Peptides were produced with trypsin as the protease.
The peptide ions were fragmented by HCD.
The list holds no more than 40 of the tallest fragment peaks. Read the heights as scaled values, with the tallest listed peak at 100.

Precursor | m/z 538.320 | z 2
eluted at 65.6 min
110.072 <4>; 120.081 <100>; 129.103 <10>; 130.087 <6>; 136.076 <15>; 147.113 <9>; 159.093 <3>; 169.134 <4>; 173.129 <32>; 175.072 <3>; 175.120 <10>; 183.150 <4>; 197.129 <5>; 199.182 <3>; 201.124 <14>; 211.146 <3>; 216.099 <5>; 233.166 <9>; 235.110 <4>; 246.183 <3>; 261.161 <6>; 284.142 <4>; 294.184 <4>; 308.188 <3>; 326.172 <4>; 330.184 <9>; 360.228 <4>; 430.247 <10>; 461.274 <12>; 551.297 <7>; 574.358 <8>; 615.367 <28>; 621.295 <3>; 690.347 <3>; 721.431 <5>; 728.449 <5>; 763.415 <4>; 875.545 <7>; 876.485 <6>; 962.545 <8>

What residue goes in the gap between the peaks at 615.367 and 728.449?
Taking the difference yields 113.082, in agreement with leucine or isoleucine (L/I), residue mass 113.084.

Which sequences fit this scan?
ISFLPVLMR - high, 98%

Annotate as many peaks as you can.
120.081 (immonium F); 169.134 (int(PV-CO)); 173.129 (a2); 175.120 (y1); 183.150 (int(LP-CO)); 197.129 (int(PV)); 201.124 (b2); 211.146 (int(LP)); 233.166 (int(FL-CO)); 235.110 (int(SF)); 261.161 (int(FL)); 308.188 (y5 2+); 330.184 (b3-H2O); 461.274 (b4); 615.367 (y5); 728.449 (y6); 962.545 (y8)